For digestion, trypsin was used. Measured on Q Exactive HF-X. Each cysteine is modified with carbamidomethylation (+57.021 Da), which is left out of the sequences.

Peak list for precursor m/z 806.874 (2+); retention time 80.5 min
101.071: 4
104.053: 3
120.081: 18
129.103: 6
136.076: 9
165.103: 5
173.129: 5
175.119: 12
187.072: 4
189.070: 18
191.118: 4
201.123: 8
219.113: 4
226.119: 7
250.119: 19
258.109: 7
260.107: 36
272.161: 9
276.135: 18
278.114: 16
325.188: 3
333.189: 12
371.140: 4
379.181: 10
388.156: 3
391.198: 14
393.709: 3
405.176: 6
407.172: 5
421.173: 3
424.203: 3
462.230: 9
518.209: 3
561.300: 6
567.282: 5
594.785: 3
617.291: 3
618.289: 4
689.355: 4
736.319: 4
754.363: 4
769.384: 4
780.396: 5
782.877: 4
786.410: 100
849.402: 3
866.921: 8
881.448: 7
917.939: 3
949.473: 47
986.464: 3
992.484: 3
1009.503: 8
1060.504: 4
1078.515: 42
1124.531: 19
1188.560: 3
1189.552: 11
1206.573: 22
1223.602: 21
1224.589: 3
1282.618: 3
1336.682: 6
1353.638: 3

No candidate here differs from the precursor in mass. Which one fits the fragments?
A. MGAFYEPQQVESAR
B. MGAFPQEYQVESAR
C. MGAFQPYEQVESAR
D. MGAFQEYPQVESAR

D = MGAFQEYPQVESAR.

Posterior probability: 0.99
Annotation:
  175.12 y1
  333.19 y3
  462.23 y4
  561.30 y5
  689.36 y6
  786.41 y7
  393.71 y7^2
  949.47 y8
  1078.52 y9
  1206.57 y10
  1353.64 y11
  189.07 b2
  260.11 b3
  407.17 b4
  769.38 y7-NH3
  1060.50 y9-H2O
  1188.56 y10-H2O
  1189.55 y10-NH3
  594.79 y10-H2O^2
  518.21 b5-NH3
  379.18 a4
  191.12 int(AF-CO)
  219.11 int(AF)
  226.12 int(PQ)
  258.11 int(QE)
  276.14 int(FQ)
  325.19 int(PQV)
  405.18 int(FQE)
  421.17 int(QEY)
  101.07 imm. Q
  104.05 imm. M
  120.08 imm. F
  136.08 imm. Y
Further peaks fit a co-eluting peptide: NYIVDQTNVYASAR, 2+, precursor 807.40. Ions: b2 278.11, b3 391.20, y7 780.40, y8 881.45, y9 1009.50, y10 1124.53, y11 1223.60, y12 1336.68